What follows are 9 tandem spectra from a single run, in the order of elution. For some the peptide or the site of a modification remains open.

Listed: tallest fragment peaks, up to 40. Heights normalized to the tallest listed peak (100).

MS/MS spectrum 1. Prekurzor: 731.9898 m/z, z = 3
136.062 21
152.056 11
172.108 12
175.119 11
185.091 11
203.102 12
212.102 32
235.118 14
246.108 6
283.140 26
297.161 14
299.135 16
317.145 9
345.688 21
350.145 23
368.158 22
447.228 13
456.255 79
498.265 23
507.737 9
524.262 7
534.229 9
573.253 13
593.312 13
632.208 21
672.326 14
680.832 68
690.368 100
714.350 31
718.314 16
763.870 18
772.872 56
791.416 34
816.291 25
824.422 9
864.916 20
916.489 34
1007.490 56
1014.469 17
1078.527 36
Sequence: PNSS[Phospho]PSPSPGQASETPHPRPS (0.95)
Peaks accounted for:
ion	m/z
y2	203.102
y4	456.255
y5	593.312
y5 2+	297.161
y6	690.368
y6 2+	345.688
y7	791.416
y9	1007.490
y10	1078.527
y13 2+	680.832
y15 2+	772.872
y17 2+	864.916
b2	212.102
b3	299.135
y2-H2O	185.091
y13-NH3 2+	672.326
y15-H2O 2+	763.870
b4-H3PO4	368.158
b6-H2O	632.208
b8-H2O	816.291
int. PH	235.118
int. PGQ	283.140

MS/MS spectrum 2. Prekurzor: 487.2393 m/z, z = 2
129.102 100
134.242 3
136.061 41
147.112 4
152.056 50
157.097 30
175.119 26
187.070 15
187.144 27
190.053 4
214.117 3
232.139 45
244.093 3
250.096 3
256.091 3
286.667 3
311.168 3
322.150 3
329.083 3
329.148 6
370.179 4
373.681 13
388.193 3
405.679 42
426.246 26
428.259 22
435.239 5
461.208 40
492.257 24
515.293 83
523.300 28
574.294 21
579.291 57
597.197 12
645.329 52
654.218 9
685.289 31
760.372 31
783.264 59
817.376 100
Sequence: GVGDAINN[Deamidated]GR (0.95)
Peaks accounted for:
ion	m/z
y1	175.119
y2	232.139
y4	461.208
y5	574.294
y6	645.329
y8	817.376
b2	157.097
b3	214.117
b4	329.148
a2	129.102
int. DA	187.070
int. GDA	244.093

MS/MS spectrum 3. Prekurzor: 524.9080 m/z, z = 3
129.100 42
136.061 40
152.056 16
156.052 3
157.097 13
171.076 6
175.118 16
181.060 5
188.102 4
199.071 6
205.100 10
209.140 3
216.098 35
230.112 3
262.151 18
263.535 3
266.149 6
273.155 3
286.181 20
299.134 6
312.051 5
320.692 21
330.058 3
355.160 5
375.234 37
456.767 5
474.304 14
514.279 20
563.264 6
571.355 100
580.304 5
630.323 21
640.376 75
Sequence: TNT[Phospho]MN[Deamidated]GSKSPVISR (0.80)
Peaks accounted for:
ion	m/z
y1	175.118
y2	262.151
y3	375.234
y4	474.304
y5	571.355
y5 2+	286.181
b2	216.098
y6-H2O	640.376
y6-H2O 2+	320.692
y9-H2O 2+	456.767
y10-H2O 2+	514.279
y12-H3PO4 2+	630.323
b2-NH3	199.071
b3-H3PO4	299.134
a2	188.102
int. GSK	273.155

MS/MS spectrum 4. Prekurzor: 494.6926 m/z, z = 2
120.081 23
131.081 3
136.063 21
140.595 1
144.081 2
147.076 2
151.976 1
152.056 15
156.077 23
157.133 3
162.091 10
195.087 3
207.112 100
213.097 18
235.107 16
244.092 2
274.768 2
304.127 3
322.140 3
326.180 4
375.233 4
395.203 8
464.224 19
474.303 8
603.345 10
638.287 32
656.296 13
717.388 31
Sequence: SFSSSS[Phospho]IGH (0.70); alternatively SFSS[Phospho]SSIGH (0.15); alternatively SFSSS[Phospho]SIGH (0.10)
These differ only in where the modification sits.
Peaks accounted for for the leading candidate:
ion	m/z
y1	156.077
y2	213.097
y3	326.180
b2	235.107
b3	322.140
y2-H2O	195.087
y4-H3PO4	395.203
y7-H3PO4	656.296
b3-H2O	304.127
a2	207.112
F immonium	120.081

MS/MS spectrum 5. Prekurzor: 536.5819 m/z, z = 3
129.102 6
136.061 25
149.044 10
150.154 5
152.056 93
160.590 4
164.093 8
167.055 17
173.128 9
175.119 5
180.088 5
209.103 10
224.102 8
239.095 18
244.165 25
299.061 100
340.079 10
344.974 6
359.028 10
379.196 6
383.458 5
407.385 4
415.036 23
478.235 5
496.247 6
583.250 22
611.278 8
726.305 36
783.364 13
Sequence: HASSLDDVSLAST[Phospho]PK (0.70); alternatively HASSLDDVSLAS[Phospho]TPK (0.25)
These differ only in where the modification sits.
Peaks accounted for for the leading candidate:
ion	m/z
y2	244.165
y5	583.250
y7	783.364
b2	209.103
b5	496.247
b6	611.278
b7	726.305
y1-H2O	129.102

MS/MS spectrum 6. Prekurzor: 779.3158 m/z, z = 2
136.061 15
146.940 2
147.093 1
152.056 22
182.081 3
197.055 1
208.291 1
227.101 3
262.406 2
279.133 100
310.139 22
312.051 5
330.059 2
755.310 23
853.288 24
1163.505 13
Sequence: HS[Phospho]YAGEQPETVPY (0.75); alternatively HSY[Phospho]AGEQPETVPY (0.05)
These differ only in where the modification sits.
Peaks accounted for for the leading candidate:
ion	m/z
y1	182.081
y2	279.133
b7	853.288
b7-H3PO4	755.310
int. PE	227.101

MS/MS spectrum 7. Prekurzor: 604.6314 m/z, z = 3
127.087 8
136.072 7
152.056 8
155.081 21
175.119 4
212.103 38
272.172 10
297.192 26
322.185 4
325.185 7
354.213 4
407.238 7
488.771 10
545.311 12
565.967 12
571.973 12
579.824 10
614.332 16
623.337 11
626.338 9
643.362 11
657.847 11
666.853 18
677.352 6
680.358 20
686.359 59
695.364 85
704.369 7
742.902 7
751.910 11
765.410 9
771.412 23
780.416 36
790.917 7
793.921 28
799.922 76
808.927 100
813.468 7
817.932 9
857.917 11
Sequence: PGGLGSSS[Phospho]LYGLGASRPR (0.85); alternatively PGGLGSS[Phospho]SLYGLGASRPR (0.10)
These differ only in where the modification sits.
Peaks accounted for for the leading candidate:
ion	m/z
y1	175.119
y2	272.172
y6	643.362
y6 2+	322.185
y8	813.468
y8 2+	407.238
y9 2+	488.771
y10 2+	545.311
y17 2+	857.917
b2	155.081
b3	212.103
b4	325.185
y6-NH3	626.338
y11-H3PO4 2+	579.824
y12-H3PO4 2+	623.337
y13-H3PO4 2+	666.853
y14-H3PO4 2+	695.364
y15-H3PO4 2+	751.910
y16-H3PO4 2+	780.416
y17-H3PO4 2+	808.927
a2	127.087
a4	297.192
precursor-H3PO4 3+	571.973

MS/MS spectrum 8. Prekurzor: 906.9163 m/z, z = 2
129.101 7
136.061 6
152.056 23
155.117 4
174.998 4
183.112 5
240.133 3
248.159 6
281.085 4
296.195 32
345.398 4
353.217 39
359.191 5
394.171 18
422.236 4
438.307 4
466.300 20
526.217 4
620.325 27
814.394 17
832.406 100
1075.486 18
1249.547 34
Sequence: S[Phospho]LLGLSNSEPN[Deamidated]GSVETK (0.90)
Peaks accounted for:
ion	m/z
y2	248.159
y6	620.325
y8	832.406
y12	1249.547
b2	281.085
b3	394.171
y1-H2O	129.101
y3-H2O	359.191
y8-H2O	814.394
b2-H3PO4	183.112
b3-H3PO4	296.195
b4-H3PO4	353.217
b5-H3PO4	466.300

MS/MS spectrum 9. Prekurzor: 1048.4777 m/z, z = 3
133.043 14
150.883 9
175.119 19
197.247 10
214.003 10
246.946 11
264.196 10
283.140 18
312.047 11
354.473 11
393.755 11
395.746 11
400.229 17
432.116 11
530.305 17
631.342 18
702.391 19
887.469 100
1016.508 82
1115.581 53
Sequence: EAMC[Carbamidomethyl]PGVS[Phospho]GEDSSLLLATQVEGQATNLQR via the M+2 peak (0.30); alternatively EAMC[Carbamidomethyl]PGVSGEDSS[Phospho]LLLATQVEGQATNLQR via the M+2 peak (0.25); alternatively EAMC[Carbamidomethyl]PGVSGEDS[Phospho]SLLLATQVEGQATNLQR via the M+2 peak (0.25); alternatively EAMC[Carbamidomethyl]PGVSGEDSSLLLAT[Phospho]QVEGQATNLQR via the M+2 peak (0.10)
These differ only in where the modification sits.
Peaks accounted for for the leading candidate:
ion	m/z
y1	175.119
y4	530.305
y6	702.391
y8	887.469
y9	1016.508
y10	1115.581
C(cam) immonium	133.043

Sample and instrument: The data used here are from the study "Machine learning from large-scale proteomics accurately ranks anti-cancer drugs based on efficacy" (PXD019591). Species sampled: Homo sapiens. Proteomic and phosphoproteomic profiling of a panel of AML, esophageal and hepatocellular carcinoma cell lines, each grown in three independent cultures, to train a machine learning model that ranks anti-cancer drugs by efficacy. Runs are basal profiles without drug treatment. Conditions of this sample: material: cancer cell line. Protease for the digest: trypsin. The spectra were recorded on Q Exactive Plus.